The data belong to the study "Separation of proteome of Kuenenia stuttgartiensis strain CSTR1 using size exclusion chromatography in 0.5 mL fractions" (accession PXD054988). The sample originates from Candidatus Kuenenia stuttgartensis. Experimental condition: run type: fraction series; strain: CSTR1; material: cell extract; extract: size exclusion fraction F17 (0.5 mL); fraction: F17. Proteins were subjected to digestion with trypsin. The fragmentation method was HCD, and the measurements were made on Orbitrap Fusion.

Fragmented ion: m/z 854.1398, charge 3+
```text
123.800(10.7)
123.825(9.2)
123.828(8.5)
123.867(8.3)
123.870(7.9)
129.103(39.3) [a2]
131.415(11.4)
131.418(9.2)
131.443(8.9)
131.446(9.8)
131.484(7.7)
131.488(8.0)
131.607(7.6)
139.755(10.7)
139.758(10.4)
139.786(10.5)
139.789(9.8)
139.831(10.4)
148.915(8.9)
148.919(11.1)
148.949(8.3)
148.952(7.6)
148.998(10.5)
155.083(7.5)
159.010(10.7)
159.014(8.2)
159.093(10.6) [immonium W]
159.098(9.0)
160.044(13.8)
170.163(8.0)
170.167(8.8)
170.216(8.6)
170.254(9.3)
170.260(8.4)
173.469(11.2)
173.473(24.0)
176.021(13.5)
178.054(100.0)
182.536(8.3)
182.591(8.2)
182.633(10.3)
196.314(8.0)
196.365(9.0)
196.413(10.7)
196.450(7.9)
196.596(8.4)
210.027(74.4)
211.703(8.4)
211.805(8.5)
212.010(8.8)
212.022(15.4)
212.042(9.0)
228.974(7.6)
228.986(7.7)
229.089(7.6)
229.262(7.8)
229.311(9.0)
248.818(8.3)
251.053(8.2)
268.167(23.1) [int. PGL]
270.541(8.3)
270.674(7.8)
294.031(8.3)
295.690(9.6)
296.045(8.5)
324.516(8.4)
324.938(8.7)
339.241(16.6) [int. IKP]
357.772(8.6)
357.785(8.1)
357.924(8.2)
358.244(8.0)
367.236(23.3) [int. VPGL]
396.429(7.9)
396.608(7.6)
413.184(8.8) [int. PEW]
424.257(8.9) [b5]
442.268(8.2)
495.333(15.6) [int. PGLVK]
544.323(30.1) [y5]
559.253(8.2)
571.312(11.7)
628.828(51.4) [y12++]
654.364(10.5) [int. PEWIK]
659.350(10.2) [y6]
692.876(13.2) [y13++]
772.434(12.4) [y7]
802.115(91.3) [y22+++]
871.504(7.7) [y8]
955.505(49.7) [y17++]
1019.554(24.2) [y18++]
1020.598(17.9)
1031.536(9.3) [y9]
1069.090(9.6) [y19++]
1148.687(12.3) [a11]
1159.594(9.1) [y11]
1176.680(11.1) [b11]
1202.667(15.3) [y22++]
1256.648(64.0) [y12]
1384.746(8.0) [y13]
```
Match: GVPGLVKPEWIKPGAC[+57.0215]VIDVGVNR, very high, 99%
Modified residues: carbamidomethylation on C16
Mass error: -0.8 ppm
Bonds covered: 12 of 23
Precursor neutral mass: 2559.398 Da
Termini: one end was not made by the enzyme
Order not fixed by the main ion series: G1-V2, P3-L5, P8-I11, G14-A15, V20-R24